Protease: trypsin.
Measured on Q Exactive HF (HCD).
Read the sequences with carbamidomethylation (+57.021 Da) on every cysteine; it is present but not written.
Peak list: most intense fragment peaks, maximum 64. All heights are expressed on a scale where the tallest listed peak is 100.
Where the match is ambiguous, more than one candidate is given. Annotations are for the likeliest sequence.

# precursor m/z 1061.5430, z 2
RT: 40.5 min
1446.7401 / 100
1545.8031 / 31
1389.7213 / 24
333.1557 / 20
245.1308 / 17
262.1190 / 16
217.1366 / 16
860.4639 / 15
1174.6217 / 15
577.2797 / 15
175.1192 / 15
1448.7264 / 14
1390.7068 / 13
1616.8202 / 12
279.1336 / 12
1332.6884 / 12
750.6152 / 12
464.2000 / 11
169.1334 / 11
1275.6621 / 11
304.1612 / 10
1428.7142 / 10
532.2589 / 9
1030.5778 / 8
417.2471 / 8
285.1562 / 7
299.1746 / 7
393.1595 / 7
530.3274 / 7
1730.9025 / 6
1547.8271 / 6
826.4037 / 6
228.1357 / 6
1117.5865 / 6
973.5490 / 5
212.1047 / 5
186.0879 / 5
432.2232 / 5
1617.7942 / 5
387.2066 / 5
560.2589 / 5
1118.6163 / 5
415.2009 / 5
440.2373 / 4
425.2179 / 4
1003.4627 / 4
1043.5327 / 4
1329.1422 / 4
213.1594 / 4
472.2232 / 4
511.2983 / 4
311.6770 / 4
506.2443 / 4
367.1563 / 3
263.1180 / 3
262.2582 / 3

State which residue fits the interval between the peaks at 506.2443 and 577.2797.
Peak-to-peak difference 71.0354; matches alanine (A), residue mass 71.0371.

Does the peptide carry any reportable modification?
No, there is none to report.

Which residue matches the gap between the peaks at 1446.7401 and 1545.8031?
The difference is 99.0630, which corresponds to valine (V), residue mass 99.0684.

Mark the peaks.
y1 +R 175.1192; y2 +E 304.1612; y3 +L 417.2471; y4 +L 530.3274; y7 +GCL 860.4639; y8 +L 973.5490; y9 +G 1030.5778; y10 +S 1117.5865; y11 +G 1174.6217; y12 +T 1275.6621; y13 +G 1332.6884; y14 +G 1389.7213; y15 +G 1446.7401; y16 +V 1545.8031; y17 +A 1616.8202; y18 +N 1730.9025; b2 +LM 245.1308; b4 +FN 506.2443; b5 +A 577.2797; y15-H2O 1428.7142; b5-NH3 560.2589; a2 217.1366; int. NA 186.0879; int. AVG 228.1357; int. FN 262.1190; int. NAV 285.1562; int. FNA 333.1557; int. CLL 387.2066; int. MFN 393.1595; int. FNAV 432.2232

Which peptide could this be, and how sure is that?
LMFNAVGGGTGSGLGCLLLER
How sure: 99%

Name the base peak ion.
The ion y15 gives the peak at m/z 1446.7401; it corresponds to the last 15 residues (GGGTGSGLGCLLLER), charge 1+.